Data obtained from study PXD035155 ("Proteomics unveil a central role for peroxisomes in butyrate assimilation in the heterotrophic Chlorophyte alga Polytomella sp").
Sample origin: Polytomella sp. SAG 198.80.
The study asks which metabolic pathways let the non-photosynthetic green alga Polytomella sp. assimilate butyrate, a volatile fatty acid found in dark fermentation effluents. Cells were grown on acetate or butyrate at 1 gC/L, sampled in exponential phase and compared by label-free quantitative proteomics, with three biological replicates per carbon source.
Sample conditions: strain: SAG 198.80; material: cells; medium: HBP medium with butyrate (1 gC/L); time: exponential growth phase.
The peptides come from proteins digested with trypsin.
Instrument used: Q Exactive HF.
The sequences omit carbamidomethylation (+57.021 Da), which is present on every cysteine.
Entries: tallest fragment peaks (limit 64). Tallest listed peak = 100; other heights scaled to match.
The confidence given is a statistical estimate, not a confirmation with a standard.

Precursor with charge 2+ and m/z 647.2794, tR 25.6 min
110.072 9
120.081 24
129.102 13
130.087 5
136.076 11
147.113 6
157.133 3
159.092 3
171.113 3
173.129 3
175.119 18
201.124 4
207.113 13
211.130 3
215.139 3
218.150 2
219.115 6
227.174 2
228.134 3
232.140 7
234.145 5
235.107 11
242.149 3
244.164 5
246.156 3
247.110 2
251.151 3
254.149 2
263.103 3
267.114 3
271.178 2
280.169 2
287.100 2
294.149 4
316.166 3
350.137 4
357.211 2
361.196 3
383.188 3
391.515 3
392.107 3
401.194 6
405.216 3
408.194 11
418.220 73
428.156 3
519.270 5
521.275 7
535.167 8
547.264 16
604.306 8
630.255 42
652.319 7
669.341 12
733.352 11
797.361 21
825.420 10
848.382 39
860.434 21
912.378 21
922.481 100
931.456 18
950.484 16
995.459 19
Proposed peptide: FSFDEM[Oxidation]LNM[Oxidation]K
Est. probability: 99%
Formula: C56H84N12O19S2
Calculated mass: 1292.5417 Da
Precursor error: +2.0 ppm
Matched intensity: 27%
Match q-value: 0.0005
Protein: arginine--tRNA ligase (PPAR00522_LOCUS6574, A0A6U0UU46)
Protein positions: 461-470
Measured neutral mass: 1292.544 Da
Fragment matches: imm. F at 120.081 | y1-H2O at 129.102 | y1-NH3 at 130.087 | y1 at 147.113 | a2 at 207.113 | b2 at 235.107 | y2 at 294.149 | y3 at 408.194 | y4 at 521.275 | y6-CH4SO at 733.352 | y6 at 797.361 | y7-CH4SO at 848.382 | y7 at 912.378